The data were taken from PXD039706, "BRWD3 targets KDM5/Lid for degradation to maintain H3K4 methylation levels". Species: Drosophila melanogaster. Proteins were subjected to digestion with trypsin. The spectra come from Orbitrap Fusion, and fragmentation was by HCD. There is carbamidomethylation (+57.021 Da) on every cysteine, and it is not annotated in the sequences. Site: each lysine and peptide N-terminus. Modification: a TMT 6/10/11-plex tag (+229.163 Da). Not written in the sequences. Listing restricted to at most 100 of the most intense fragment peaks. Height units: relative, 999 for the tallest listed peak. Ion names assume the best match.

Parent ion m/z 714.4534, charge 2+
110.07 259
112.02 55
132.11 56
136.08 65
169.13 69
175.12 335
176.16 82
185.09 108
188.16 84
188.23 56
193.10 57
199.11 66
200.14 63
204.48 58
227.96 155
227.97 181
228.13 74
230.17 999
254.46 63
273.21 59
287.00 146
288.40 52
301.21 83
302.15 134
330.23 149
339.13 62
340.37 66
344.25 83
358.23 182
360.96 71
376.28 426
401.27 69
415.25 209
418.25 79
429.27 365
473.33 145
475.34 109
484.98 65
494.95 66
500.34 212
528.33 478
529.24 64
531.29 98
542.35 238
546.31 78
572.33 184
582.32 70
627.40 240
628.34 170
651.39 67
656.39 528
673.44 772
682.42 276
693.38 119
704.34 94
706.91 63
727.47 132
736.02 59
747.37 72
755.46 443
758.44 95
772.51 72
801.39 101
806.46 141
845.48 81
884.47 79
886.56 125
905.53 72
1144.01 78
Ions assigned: 376.28 -> y1 +K; 475.34 -> y2 +V; 673.44 -> y4 +PT; 772.51 -> y5 +V; 886.56 -> y6 +N; 358.23 -> b2 +GA; 429.27 -> b3 +A; 542.35 -> b4 +I; 656.39 -> b5 +N; 755.46 -> b6 +V; 330.23 -> a2; 401.27 -> a3; 727.47 -> a6; 230.17 -> tag ion
Likeliest peptide: GAAINVPTVK, 99%
PTMs: only the fixed ones
Formula: C59[13C]8H116N14[15N]2O17
Calculated monoisotopic mass: 1426.8913 Da
Matched intensity: 43%
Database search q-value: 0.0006
Protein: Guanylate kinase-associated protein mars (mars, Q7K3L1)
Position in protein: 125-134
Residues the ladder does not order: G1-A2, P7-T8